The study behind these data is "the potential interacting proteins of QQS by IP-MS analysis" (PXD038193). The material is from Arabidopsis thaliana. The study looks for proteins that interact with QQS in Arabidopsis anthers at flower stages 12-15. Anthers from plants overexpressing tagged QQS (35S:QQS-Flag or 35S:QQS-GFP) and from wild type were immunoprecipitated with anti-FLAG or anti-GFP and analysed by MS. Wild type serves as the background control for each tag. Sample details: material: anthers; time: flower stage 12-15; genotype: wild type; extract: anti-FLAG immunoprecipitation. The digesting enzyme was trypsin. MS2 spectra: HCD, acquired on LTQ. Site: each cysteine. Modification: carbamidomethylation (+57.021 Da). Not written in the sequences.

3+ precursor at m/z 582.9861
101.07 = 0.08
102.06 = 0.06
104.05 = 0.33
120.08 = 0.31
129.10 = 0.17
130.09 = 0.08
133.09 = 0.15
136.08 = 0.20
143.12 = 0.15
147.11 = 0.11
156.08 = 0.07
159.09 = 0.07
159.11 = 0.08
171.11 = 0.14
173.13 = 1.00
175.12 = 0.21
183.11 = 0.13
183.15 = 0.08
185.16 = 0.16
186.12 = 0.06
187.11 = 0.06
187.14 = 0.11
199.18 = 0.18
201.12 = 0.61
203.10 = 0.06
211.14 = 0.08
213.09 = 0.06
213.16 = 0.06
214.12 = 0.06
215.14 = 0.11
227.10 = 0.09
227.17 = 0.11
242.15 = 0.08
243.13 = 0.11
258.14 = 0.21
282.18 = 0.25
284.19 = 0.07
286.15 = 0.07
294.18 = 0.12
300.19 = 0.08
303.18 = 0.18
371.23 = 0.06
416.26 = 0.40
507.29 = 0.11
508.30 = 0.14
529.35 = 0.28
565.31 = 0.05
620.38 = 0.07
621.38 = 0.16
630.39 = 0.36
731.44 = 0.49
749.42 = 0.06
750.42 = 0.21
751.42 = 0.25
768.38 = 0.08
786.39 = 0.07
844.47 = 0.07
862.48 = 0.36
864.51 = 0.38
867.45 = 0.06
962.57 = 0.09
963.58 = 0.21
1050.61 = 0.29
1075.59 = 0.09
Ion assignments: y(1) +R = 175.12, y(2) +Q = 303.18, y(3) +I = 416.26, y(4) +L = 529.35, y(5) +T = 630.39, y(6) +T = 731.44, y(7) +M = 862.48, y(10) +GGV = 1075.59, b(2) +SL = 201.12, b(3) +G = 258.14, b(4) +L = 371.23, b(9) = 786.39, y(2)-NH3 = 286.15, y(7)-H2O = 844.47, y(11)-NH3++ = 565.31, b(2)-H2O = 183.11, b(9)-H2O = 768.38, b(10)-H2O = 867.45, a(2) = 173.13, int. LG-CO = 143.12, int. LG = 171.11, int. TL-CO = 187.14, int. LI-CO = 199.18, int. TT = 203.10, int. GGV = 214.12, int. TL = 215.14, int. LI = 227.17, int. IQ = 242.15, int. LE = 243.13, Imm-Q = 101.07, Imm-E = 102.06, Imm-M = 104.05
Possible sequences: {"SLGLETAGGVMTTLIQR": "99%"}
PTMs: none
Elemental formula: C74H131N21O25S
Precursor mass error: +1.1 ppm
Matched intensity: 59%
Cleavages seen: 12 of 16
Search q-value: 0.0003
Organism: Arabidopsis thaliana
Precursor neutral mass: 1745.936 Da
Termini: one end was not made by the enzyme
Order not fixed by the main ion series: S1-L2, E5-A7